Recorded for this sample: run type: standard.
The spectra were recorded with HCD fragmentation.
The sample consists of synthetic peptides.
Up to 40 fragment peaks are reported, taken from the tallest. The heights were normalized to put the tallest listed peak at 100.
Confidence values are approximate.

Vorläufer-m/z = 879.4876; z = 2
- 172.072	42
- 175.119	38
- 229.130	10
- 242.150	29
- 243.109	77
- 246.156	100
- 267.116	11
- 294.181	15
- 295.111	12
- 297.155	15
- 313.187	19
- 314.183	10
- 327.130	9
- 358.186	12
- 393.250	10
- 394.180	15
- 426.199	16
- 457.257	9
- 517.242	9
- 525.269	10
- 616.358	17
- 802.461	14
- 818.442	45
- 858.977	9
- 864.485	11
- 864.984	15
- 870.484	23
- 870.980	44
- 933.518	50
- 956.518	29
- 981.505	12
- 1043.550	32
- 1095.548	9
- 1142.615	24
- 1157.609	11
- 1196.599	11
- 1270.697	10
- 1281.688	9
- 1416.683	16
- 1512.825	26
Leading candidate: AAVAFRVSPNSGLLEAR - 0.99
Mods: none | Elemental formula: C77H128N24O23 | Calculated mass: 1756.9584 Da | Mass error: +1.3 ppm | Intensity explained: 49% | Cleavages seen: 9 of 16 | Order not shown by the fragments: A1-V3, F5-R6, P9-G12, L14-E15
Matched peaks:
y2: 246.156
precursor-NH3++: 870.980
y1: 175.119
y10: 1043.550
b3: 242.150
y9: 956.518
b15: 1512.825
y11: 1142.615
precursor-H2O++: 870.484
b4: 313.187
b6: 616.358
b8: 802.461
b12: 1157.609
y2-NH3: 229.130
b13: 1270.697
y12-NH3: 1281.688